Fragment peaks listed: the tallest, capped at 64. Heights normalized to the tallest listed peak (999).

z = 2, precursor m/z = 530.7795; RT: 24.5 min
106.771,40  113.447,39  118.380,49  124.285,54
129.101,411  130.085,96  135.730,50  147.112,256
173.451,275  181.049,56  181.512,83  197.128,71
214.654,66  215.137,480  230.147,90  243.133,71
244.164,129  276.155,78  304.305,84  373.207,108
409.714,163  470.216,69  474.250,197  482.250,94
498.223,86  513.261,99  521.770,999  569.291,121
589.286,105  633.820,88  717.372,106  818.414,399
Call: EITKDTPEK
Conf.: 99%
Modified residues: none; Molecular formula: C45H77N11O18; Monoisotopic mass: 1059.5448 Da; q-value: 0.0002; Taxon: Enterocloster citroniae; Order not fixed by the main ion series: E1-I2
Peaks accounted for:
- 521.77: parent-H2O++
- 215.14: a2
- 129.10: y1-H2O
- 818.41: y7
- 147.11: y1
- 474.25: y4
- 409.71: y7++
- 569.29: b5-H2O
- 373.21: y3
- 717.37: y6
- 589.29: y5
- 130.09: y1-NH3
- 230.15: internal-TK
- 276.16: y2
- 243.13: b2

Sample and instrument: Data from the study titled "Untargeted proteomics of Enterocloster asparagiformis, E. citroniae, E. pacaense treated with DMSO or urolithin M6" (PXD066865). Experimental condition: material: cell lysate; treatment: vehicle (DMSO); time: 4 h. Digestion: trypsin. MS used: Orbitrap Fusion.